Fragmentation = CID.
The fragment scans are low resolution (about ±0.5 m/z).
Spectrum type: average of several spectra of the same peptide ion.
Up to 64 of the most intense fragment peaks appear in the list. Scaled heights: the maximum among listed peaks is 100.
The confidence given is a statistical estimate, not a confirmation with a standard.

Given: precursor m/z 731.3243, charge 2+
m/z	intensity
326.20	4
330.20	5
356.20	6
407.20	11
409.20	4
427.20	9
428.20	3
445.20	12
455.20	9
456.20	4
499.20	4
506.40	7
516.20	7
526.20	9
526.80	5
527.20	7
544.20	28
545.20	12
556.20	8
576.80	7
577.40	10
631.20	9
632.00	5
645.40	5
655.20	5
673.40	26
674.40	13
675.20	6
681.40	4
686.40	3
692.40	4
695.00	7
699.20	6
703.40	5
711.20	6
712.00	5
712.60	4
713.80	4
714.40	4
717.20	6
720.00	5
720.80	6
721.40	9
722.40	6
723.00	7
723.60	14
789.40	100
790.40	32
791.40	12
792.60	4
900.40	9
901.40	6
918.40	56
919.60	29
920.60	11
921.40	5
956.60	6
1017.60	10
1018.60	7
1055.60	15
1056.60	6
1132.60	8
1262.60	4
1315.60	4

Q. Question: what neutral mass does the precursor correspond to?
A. Take the m/z, subtract 1.00728, multiply what remains by 2, and you get 1460.634 Da.

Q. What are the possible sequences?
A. {"AEEDVEPDAVMEK": "confident, 99%"}

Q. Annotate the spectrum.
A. 330.20 b3+, 407.20 y3+, 427.20 b4-H2O+, 428.20 b4-H2O+ M+1, 445.20 b4+, 506.40 y4+, 516.20 a5+, 526.20 b5-H2O+, 544.20 b5+, 545.20 b5+ M+1, 577.40 y5+, 631.20 y11++, 645.40 a6+, 655.20 b6-H2O+, 673.40 b6+, 674.40 b6+ M+1, 692.40 y6+, 789.40 y7+, 790.40 y7+ M+1, 900.40 y8-H2O+, 918.40 y8+, 919.60 y8+ M+1, 956.60 b9+, 1017.60 y9+, 1018.60 y9+ M+1, 1055.60 b10+, 1056.60 b10+ M+1, 1132.60 y10+, 1315.60 b12+

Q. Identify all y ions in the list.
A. y3, y4, y5, y6, y7, y8, y9, y10 and y11.

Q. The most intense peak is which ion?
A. At m/z 789.40 the ion is y7+, which denotes the last 7 residues (PDAVMEK), charge 1+.

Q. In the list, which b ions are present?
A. b3, b4, b5, b6, b9, b10 and b12.